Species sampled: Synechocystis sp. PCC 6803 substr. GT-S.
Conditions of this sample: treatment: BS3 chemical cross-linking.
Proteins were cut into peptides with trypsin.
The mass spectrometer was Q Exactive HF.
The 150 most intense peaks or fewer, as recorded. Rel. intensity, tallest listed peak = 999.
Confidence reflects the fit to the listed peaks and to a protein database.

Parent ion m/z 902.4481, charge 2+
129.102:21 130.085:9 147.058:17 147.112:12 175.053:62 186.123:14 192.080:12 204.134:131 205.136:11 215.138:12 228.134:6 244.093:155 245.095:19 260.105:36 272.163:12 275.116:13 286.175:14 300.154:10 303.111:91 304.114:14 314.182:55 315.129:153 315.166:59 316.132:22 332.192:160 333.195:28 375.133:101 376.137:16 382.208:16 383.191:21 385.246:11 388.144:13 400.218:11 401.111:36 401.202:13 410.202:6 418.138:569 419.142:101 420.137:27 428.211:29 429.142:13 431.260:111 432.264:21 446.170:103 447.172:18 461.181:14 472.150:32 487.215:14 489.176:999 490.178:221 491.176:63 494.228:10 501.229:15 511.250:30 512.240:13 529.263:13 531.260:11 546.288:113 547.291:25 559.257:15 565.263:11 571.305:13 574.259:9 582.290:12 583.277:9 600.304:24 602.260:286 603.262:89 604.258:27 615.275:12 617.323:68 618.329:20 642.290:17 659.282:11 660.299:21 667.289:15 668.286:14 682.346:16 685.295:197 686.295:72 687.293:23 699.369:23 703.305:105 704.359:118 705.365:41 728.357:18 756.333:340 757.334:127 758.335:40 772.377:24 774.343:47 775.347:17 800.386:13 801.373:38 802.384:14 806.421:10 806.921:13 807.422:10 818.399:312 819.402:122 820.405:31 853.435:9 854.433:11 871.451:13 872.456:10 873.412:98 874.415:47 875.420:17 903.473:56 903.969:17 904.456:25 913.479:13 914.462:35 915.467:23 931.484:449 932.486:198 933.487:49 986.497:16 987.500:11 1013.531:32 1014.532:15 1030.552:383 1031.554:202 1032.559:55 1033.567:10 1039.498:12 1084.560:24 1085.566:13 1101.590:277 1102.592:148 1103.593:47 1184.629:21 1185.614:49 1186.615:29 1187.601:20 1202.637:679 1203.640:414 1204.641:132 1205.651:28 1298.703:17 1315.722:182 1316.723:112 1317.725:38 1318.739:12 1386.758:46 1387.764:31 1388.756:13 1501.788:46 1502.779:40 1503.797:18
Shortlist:
#1 [Carbamyl]-MQDAITAVINSADVQGK	0.90
Calculated mass: 1802.8833 Da | Precursor mass error: -0.9 ppm | Cleavages seen: 16 of 16 | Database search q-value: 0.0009 | Protein match: Allophycocyanin beta chain (apcB, Q01952) | Position in protein: 1-17 | Neutral mass: 1802.882 Da
Explained peaks: 129.102 y1-H2O, 130.085 y1-NH3, 147.058 a1, 147.112 y1, 175.053 b1, 186.123 y2-H2O, 204.134 y2, 205.136 y2 13C, 215.138 internal-IT, 228.134 internal-IN, 244.093 internal-QD, 245.095 internal-QD 13C, 272.163 internal-TAV, 275.116 a2, 286.175 internal-AIT, 300.154 internal-DAI, 303.111 b2, 304.114 b2 13C, 314.182 y3-H2O, 315.129 internal-QDA, 315.166 y3-NH3, 316.132 internal-QDA 13C, 332.192 y3, 333.195 y3 13C, 385.246 internal-ITAV, 388.144 internal-NSAD, 401.111 b3-NH3, 401.202 internal-DAIT, 418.138 b3, 419.142 b3 13C, 428.211 internal-QDAI, 431.260 y4, 432.264 y4 13C, 461.181 a4, 472.150 b4-NH3, 489.176 b4, 490.178 b4 13C, 529.263 y5-NH3, 546.288 y5, 547.291 y5 13C, 600.304 y6-NH3, 602.260 b5, 603.262 b5 13C, 617.323 y6, 618.329 y6 13C, 685.295 b6-H2O, 686.295 b6-H2O 13C, 687.293 b6-H2O 13C2, 703.305 b6, 704.359 y7, 705.365 y7 13C, 756.333 b7-H2O, 757.334 b7-H2O 13C, 758.335 b7-H2O 13C2, 774.343 b7, 775.347 b7 13C, 800.386 y8-H2O, 801.373 y8-NH3, 806.421 y16-H2O(2+), 806.921 y16-H2O(2+) 13C, 807.422 y16-H2O(2+) 13C2, 818.399 y8, 819.402 y8 13C, 820.405 y8 13C2, 873.412 b8, 874.415 b8 13C, 875.420 b8 13C2, 913.479 y9-H2O, 914.462 y9-NH3, 915.467 y9-NH3 13C, 931.484 y9, 932.486 y9 13C, 933.487 y9 13C2, 986.497 b9, 987.500 b9 13C, 1013.531 y10-NH3, 1014.532 y10-NH3 13C, 1030.552 y10, 1031.554 y10 13C, 1032.559 y10 13C2, 1033.567 y10 13C3, 1084.560 y11-NH3, 1085.566 y11-NH3 13C, 1101.590 y11, 1102.592 y11 13C, 1103.593 y11 13C2, 1184.629 y12-H2O, 1185.614 y12-NH3, 1186.615 y12-NH3 13C, 1202.637 y12, 1203.640 y12 13C, 1204.641 y12 13C2, 1205.651 y12 13C3, 1298.703 y13-NH3, 1315.722 y13, 1316.723 y13 13C, 1317.725 y13 13C2, 1318.739 y13 13C3, 1386.758 y14, 1387.764 y14 13C, 1388.756 y14 13C2, 1501.788 y15, 1502.779 y15 13C